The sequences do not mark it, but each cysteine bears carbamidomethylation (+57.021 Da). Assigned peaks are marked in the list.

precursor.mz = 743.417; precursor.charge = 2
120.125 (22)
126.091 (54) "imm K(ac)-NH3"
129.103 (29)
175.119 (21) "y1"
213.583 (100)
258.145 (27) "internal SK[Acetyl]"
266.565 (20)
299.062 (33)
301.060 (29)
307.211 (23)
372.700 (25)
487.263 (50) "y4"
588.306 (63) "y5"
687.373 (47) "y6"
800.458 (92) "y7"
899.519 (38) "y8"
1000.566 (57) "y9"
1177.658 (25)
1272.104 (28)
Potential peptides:
#1 VESK[Acetyl]TVIVTPSQR, probability 0.95
PTMs: acetylation on K4; Molecular formula: C64H112N18O22; Theoretical neutral mass: 1484.8199 Da; Backbone bonds with an ion: 7 of 12; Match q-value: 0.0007; Observed mass: 1484.819 Da; Order taken from the database: V1-K4, P10-Q12

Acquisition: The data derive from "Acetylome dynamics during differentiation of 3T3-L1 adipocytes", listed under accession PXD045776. Species of origin: Mus musculus. Sample details: strain: 3T3-L1; material: differentiating adipocyte cells; extract: acetyl-lysine peptide immunoaffinity enrichment. The peptides come from proteins digested with trypsin. Instrument of acquisition: Q Exactive HF.